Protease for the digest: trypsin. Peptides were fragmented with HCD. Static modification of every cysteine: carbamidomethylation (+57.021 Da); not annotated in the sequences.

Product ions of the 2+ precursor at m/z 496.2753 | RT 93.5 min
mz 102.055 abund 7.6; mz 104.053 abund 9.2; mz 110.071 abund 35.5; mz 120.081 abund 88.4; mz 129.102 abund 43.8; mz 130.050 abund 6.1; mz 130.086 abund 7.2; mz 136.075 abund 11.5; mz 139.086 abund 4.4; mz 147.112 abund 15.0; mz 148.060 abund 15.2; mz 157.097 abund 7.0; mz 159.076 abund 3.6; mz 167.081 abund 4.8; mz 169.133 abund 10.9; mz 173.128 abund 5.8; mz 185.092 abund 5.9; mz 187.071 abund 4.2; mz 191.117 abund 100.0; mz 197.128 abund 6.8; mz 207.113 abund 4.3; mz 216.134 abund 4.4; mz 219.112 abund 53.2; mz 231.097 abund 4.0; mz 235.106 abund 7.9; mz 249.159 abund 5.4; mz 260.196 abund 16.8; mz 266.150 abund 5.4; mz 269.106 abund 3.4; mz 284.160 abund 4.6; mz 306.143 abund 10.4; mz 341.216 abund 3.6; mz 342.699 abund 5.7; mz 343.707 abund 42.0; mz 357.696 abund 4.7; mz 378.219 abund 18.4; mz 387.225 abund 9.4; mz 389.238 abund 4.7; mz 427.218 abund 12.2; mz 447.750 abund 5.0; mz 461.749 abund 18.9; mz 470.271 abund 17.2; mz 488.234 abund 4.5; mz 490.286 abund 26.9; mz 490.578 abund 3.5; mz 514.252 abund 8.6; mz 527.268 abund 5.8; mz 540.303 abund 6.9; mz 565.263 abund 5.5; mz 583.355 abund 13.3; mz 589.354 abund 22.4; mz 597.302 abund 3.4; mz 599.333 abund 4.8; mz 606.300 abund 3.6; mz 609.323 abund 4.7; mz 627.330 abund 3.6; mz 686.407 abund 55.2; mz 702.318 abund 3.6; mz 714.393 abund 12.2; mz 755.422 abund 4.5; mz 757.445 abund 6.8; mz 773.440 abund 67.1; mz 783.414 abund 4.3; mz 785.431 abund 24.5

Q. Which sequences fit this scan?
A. AFSPVTELK [near certain]

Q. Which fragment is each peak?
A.
imm E: 102.06
imm F: 120.08
y1-H2O: 129.10
y1-NH3: 130.09
y1: 147.11
int. SP-CO: 157.10
int. SP-H2O: 167.08
int. PV-CO: 169.13
int. SP: 185.09
a2: 191.12
int. PV: 197.13
int. FS-CO: 207.11
b2: 219.11
int. TE: 231.10
int. FS: 235.11
y2: 260.20
int. SPV-H2O: 266.15
int. SPV: 284.16
b3: 306.14
y6++: 343.71
y7-H2O++: 378.22
y7++: 387.23
y3: 389.24
int. PVTE: 427.22
y4: 490.29
int. PVTEL: 540.30
y5: 589.35
y6: 686.41
y7-H2O: 755.42
y7: 773.44

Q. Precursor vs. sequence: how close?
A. The error is -2.6 ppm, given a calculated m/z of 496.2766.

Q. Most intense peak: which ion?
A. m/z 191.117: a2, the first 2 residues (AF), charge 1+, minus CO.

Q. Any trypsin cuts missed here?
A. Missed sites: 0.